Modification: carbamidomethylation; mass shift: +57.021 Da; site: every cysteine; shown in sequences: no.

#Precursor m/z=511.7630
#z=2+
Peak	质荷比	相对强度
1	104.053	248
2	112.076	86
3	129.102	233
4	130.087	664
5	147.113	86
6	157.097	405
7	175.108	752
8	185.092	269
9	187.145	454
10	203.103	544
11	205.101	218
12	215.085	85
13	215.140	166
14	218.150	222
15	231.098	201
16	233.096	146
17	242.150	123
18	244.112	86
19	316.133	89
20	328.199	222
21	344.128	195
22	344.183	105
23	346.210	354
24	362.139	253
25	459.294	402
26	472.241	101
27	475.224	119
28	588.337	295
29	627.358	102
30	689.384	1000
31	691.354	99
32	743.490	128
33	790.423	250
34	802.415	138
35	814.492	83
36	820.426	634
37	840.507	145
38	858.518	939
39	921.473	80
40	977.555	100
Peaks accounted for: 147.11 [y1 +K]; 218.15 [y2 +A]; 346.21 [y3 +Q]; 459.29 [y4 +I]; 588.34 [y5 +E]; 689.38 [y6 +T]; 820.43 [y7 +M]; 921.47 [y8 +T]; 203.10 [b2 +TT]; 129.10 [y1-H2O]; 130.09 [y1-NH3]; 328.20 [y3-H2O]; 802.42 [y7-H2O]; 185.09 [b2-H2O]; 316.13 [b3-H2O]; 175.11 [a2]; 205.10 [internal-TM-CO]; 215.09 [internal-TM-H2O]; 231.10 [internal-TE]; 233.10 [internal-TM]; 242.15 [internal-IQ]; 344.13 [internal-MTE-H2O]; 344.18 [internal-TEI]; 362.14 [internal-MTE]; 472.24 [internal-TEIQ]; 475.22 [internal-MTEI]; 104.05 [imm M]
First choice: TTMTEIQAK
Est. probability: 0.99
Alternative assignments: nothing close
Mass error: +0.0 ppm | Protein match: ATP-dependent RNA helicase (B0511.6, O61815) | Cleavage: one end was not made by the enzyme

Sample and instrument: The sample was taken from Caenorhabditis elegans. Conditions of this sample: strain: syp-4::ha(ie29); gfp::cosa-1(meIs8); genotype: HA-tagged SYP-4, GFP-tagged COSA-1; material: meiotic nuclei from germline; time: young adult (48 hours after L1); medium: peptone-enriched nematode growth medium with E. coli OP50; treatment: bait: anti-HA antibody (SYP-4::HA); extract: anti-HA immunoprecipitation, in-gel digestion. The digestion used chymotrypsin.